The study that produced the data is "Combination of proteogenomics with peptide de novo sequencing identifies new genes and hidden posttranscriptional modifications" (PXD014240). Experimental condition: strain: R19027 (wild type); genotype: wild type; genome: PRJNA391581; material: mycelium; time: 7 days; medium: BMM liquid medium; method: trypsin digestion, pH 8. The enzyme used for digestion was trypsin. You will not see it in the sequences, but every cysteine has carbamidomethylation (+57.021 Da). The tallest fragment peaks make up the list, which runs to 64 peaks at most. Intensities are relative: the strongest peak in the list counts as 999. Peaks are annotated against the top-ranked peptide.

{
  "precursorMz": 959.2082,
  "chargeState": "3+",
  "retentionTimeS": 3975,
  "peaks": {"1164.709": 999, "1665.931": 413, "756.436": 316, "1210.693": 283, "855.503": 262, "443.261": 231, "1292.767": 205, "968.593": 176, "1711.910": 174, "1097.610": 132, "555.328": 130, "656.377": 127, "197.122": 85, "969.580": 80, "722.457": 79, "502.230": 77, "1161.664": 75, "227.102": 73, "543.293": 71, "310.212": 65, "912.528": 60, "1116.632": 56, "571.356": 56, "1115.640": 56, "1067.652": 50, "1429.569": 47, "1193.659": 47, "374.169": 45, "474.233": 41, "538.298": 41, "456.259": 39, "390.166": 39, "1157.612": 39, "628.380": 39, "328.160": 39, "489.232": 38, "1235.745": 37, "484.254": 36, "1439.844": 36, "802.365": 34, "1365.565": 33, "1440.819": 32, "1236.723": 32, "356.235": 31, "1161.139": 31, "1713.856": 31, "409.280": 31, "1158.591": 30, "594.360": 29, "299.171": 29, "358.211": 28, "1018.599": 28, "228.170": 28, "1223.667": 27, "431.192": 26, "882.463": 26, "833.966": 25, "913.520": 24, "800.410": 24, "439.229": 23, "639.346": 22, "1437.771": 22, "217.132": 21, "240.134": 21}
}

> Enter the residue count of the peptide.
A total of 27 residues.

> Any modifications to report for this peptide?
No, none to report.

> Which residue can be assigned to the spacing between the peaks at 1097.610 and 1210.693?
With a residue mass of 113.084, leucine or isoleucine (L/I) matches the gap of 113.083.

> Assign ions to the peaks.
internal-PE 227.102 | b2 228.170 | internal-LGQ 299.171 | internal-PVI 310.212 | internal-QAQ 328.160 | internal-PFL 358.211 | internal-PEF 374.169 | internal-PVIV 409.280 | internal-PEFG 431.192 | y4 443.261 | internal-KQAQ 456.259 | internal-PEFGA 502.230 | b5-NH3 538.298 | internal-PFLGQ 543.293 | b5 555.328 | y5 571.356 | internal-PVIVGQ 594.360 | internal-PFLGQL 656.377 | y7 756.436 | y8 855.503 | b8 912.528 | y9 968.593 | y10 1067.652 | b10 1097.610 | y11 1164.709 | b11-NH3 1193.659 | b11 1210.693 | y12 1235.745 | y13 1292.767 | y14 1439.844 | y16 1665.931 | b16 1711.910

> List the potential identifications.
VKQAQPFLGQLPEFGAPVIVGQKPAQK (99%)

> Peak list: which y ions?
y4, y5, y7, y8, y9, y10, y11, y12, y13, y14 and y16.

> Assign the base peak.
The peak at m/z 1164.709 is y11: the last 11 residues (PVIVGQKPAQK), charge 1+.

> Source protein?
Biotin carboxylase (SMACR_09567, A0A8S8ZG96), residues 767 to 793.

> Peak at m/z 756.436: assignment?
m/z 756.436 represents y7, namely the last 7 residues (GQKPAQK), charge 1+.